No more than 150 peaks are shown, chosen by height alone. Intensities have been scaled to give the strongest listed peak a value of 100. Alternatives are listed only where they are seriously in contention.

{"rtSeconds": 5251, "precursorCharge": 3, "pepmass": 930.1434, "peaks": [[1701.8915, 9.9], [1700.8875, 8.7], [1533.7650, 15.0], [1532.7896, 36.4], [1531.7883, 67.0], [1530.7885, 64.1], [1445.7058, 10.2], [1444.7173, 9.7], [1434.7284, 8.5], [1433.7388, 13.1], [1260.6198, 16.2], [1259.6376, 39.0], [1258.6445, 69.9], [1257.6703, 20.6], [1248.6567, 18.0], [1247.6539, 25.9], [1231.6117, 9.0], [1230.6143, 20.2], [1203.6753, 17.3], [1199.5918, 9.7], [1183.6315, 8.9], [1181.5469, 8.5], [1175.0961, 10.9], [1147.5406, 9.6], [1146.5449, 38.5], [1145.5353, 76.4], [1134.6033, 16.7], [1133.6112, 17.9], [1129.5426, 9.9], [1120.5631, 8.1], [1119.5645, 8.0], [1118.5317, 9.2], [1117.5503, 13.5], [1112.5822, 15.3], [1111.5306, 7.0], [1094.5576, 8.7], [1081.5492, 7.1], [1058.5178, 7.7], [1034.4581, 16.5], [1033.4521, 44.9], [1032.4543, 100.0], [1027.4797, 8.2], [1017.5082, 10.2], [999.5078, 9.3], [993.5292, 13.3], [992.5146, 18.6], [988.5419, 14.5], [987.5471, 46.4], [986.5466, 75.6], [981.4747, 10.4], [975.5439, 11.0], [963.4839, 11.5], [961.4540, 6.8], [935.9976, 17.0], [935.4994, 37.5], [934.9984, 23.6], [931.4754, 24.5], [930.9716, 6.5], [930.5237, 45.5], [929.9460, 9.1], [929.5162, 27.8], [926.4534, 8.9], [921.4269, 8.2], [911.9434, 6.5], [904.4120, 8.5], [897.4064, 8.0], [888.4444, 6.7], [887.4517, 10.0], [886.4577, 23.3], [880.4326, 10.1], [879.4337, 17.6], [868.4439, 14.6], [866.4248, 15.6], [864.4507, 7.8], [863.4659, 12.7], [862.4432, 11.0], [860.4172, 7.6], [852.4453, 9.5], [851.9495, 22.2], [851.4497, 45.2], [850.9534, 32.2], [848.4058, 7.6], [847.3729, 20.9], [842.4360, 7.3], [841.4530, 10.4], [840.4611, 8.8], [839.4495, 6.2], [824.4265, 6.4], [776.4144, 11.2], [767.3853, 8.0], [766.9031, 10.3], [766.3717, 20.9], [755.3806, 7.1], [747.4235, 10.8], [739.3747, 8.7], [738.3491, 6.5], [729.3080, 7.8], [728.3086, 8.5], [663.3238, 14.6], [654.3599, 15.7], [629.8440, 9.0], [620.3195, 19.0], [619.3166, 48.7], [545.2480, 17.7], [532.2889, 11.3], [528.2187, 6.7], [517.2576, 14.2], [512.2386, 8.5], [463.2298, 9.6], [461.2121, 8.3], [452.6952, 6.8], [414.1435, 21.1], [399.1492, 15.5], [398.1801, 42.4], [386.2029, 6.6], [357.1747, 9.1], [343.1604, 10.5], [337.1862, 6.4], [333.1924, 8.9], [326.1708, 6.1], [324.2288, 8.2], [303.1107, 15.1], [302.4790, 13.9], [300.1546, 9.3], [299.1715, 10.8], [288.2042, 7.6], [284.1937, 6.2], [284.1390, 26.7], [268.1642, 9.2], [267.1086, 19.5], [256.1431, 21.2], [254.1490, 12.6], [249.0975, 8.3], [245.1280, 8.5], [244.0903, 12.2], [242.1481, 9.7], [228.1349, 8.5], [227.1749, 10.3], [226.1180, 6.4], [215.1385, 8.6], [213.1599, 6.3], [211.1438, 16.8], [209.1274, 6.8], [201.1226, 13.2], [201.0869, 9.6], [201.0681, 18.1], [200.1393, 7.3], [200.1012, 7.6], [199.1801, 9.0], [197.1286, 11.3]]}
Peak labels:
  333.1924 y2
  532.2889 y4
  663.3238 y5
  776.4144 y6
  986.5466 y8
  1133.6112 y9
  1247.6539 y10
  1433.7388 y11
  1530.7885 y12
  267.1086 b2
  463.2298 b4
  619.3166 b6
  847.3729 b7
  904.4120 b8
  452.6952 b8 2+
  1032.4543 b9
  1145.5353 b10
  1258.6445 b11
  1230.6143 y10-NH3
  249.0975 b2-H2O
  1120.5631 b19-NH3 2+
  1117.5503 a10
  254.1490 int PVG
  299.1715 int GQI
  324.2288 int IIP
  326.1708 int EPV
  398.1801 int PWN
  414.1435 int C(nem)GQ
  545.2480 int PWNF
  654.3599 int PLLMQA
  755.3806 int PWNFPL
  620.3195 b6 13C
  987.5471 y8 13C
  988.5419 y8 13C2
  1033.4521 b9 13C
  1034.4581 b9 13C2
  1146.5449 b10 13C
  1147.5406 b10 13C2
  1231.6117 y10-NH3 13C
  1248.6567 y10 13C
  1259.6376 b11 13C
  1531.7883 y12 13C
  1532.7896 y12 13C2
Peptide candidates:
- HEPVGVC(nem)GQIIPWNFPLLMQAWK 0.99
Chemical formula: C132H194N32O31S2
Monoisotopic mass: 2787.4029 Da
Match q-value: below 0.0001
Source protein: Aldehyde dehydrogenase, mitochondrial (Aldh2, P11884)
Order not fixed by the main ion series: H1-E2, P3-V4, G5-V6, P16-L17, Q20-A21, W22-K23

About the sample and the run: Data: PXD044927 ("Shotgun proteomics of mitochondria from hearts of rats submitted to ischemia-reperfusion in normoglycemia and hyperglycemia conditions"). The sample was prepared from Rattus norvegicus. Recorded for this sample: material: cardiac mitochondria; treatment: ex vivo ischemia-reperfusion; medium: hyperglycemic Krebs-Henseleit buffer. Protein cleavage by trypsin. Measurements were performed with Q Exactive HF as the instrument.